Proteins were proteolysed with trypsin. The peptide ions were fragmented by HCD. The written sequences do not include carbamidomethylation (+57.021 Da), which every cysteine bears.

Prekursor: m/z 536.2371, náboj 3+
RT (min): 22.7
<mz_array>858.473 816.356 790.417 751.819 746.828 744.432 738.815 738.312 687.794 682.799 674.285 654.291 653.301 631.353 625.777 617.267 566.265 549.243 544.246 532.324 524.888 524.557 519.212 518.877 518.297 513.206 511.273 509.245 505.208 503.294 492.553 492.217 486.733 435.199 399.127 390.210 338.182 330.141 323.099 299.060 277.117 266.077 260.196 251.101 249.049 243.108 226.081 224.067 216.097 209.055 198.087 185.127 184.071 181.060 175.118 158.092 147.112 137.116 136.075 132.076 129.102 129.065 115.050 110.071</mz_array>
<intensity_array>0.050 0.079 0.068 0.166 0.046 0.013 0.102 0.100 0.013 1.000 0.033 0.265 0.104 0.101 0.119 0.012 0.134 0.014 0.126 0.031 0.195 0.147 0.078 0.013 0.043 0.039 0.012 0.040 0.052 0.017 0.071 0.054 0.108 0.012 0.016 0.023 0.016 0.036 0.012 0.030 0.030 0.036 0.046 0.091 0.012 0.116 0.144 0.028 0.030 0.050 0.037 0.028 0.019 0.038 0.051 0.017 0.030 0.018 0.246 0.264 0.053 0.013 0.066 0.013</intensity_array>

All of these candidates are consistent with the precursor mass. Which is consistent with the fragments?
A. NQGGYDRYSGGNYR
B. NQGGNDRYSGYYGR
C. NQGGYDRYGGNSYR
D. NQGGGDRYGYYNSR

NQGGYDRYSGGNYR, listed as A.

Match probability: 99%
Assigned peaks: {"175.118": "y1 +R", "338.182": "y2 +Y", "509.245": "y4 +GN", "566.265": "y5 +G", "653.301": "y6 +S", "816.356": "y7 +Y", "486.733": "y8(2+) +R", "544.246": "y9(2+) +D", "625.777": "y10(2+) +Y", "654.291": "y11(2+) +G", "682.799": "y12(2+) +G", "746.828": "y13(2+) +Q", "243.108": "b2 +NQ", "158.092": "y1-NH3", "435.199": "y3-NH3", "492.217": "y4-NH3", "549.243": "y5-NH3", "617.267": "y10-NH3(2+)", "674.285": "y12-NH3(2+)", "738.312": "y13-NH3(2+)", "226.081": "b2-NH3", "115.050": "int(GG)", "251.101": "int(YS)", "136.075": "imm(Y)", "738.815": "y13-NH3(2+)+i"}